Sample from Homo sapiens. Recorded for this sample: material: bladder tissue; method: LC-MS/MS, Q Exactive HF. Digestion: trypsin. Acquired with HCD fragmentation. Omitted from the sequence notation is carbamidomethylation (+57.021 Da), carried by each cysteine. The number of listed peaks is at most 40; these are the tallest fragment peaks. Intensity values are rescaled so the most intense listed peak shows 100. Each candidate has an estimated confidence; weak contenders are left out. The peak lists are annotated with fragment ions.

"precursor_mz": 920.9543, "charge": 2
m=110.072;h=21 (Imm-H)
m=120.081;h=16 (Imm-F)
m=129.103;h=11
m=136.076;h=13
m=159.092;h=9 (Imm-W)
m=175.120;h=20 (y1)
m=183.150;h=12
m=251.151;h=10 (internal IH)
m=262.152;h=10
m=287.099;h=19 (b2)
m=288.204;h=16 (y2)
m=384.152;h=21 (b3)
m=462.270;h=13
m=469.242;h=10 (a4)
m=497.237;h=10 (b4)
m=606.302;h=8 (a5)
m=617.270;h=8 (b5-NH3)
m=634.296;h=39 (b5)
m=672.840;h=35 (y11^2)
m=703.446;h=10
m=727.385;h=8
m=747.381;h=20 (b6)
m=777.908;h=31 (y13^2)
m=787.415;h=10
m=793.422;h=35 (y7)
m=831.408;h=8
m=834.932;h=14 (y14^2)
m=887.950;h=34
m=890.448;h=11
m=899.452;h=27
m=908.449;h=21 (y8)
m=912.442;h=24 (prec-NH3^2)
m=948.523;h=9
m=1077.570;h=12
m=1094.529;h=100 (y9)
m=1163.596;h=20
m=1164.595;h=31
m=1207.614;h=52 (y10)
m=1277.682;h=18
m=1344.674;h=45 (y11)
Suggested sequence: (carb)-ENPIHIWDAFTGELR
Reliability: high, 99%
Mods: carbamylation on the N-terminus
Monoisotopic mass: 1839.8904 Da
Share of listed intensity explained: 70%
Backbone bonds with an ion: 10 of 14
From protein: Telomerase Cajal body protein 1 (WRAP53, Q9BUR4)
Residues: 251-265